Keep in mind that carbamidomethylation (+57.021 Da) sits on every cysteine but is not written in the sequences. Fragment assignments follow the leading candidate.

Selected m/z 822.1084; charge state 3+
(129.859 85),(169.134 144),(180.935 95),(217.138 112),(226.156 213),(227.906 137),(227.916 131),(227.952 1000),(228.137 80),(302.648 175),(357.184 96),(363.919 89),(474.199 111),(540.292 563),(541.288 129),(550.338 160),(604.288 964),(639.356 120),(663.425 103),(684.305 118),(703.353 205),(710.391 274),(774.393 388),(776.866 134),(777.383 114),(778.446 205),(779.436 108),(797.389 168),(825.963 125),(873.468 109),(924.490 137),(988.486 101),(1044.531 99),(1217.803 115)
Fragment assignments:
- a(2), 217.138
- y(5)^2, 302.648
- b(4), 474.199
- y(5)-CH4SO, 540.292
- int PKPVQ, 550.338
- y(5), 604.288
- y(6)-CH4SO, 639.356
- b(6)-NH3, 684.305
- y(6), 703.353
- y(7)-CH4SO, 710.391
- y(7), 774.393
- b(7)-NH3, 797.389
- y(15)^2, 825.963
- y(8), 873.468
- y(9)-CH4SO, 924.490
- y(9), 988.486
Match: LMDNLNLPKPVQIDVAVPANM[Oxidation]R - 0.90
Elemental formula: C107H182N30O32S2 | Calculated mass: 2463.2978 Da | Explained intensity: 55% | Protein: Persulfide dioxygenase ETHE1, mitochondrial (Ethe1, G5AZP0) | Position in protein: 225-246 | Observed mass: 2463.303 Da

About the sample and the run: The study's record names Mus musculus and Heterocephalus glaber. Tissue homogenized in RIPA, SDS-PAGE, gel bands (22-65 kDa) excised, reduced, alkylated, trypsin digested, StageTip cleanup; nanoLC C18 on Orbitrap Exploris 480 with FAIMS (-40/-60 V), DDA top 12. Conditions of this sample: extract: in-gel tryptic digest. The proteins underwent trypsin digestion. Spectra were acquired by HCD fragmentation; the instrument was Orbitrap Exploris 480.